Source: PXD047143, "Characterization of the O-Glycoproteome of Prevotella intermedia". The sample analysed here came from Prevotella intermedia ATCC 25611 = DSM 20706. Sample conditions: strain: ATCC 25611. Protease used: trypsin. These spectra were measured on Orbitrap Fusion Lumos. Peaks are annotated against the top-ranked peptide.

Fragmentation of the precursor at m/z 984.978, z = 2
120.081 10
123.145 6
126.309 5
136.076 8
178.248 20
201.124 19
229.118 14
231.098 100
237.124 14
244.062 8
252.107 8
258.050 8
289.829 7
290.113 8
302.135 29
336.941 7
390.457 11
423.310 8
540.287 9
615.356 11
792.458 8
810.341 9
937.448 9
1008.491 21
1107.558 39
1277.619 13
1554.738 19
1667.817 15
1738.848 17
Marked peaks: 231.098 y_2 +PD, 302.135 y_3 +A, 229.118 b_2 +DI, 937.448 b_8, 1008.491 b_9 +A, 1107.558 b_10 +V, 1554.738 b_14, 1667.817 b_15 +I, 1738.848 b_16 +A, 1277.619 b_12-H2O, 201.124 a_2, 252.107 internal NH, 120.081 imm F
ID: DIFNPVNHAVTSQMIAPD
Probability: 90%
Close rivals: none close
Modified residues: none; Theoretical neutral mass: 1967.9411 Da; Bond coverage: 7 of 17; Observed mass: 1967.941 Da; Order not fixed by the main ion series: D1-I2, F3-H8, T11-M14, P17-D18